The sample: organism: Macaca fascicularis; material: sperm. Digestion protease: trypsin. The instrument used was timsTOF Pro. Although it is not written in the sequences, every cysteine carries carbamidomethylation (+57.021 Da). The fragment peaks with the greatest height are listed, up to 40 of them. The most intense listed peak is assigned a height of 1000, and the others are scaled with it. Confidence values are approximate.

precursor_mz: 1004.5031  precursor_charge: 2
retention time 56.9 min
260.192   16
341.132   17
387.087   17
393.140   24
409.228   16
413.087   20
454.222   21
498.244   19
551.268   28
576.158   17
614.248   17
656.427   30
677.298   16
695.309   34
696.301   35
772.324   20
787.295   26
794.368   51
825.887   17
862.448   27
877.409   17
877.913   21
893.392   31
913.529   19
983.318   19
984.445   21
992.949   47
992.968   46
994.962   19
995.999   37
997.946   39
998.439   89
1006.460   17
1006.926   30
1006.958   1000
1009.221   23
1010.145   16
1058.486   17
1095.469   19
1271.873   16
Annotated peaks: {"y2": 260.19, "y6": 656.43, "b7-H2O": 677.30, "b7": 695.31, "b8": 794.37, "y8": 913.53, "parent-NH3²⁺": 996.00, "b10": 1095.47}
Candidates:
- TDGGLNHVWDQETPVVLK, 70%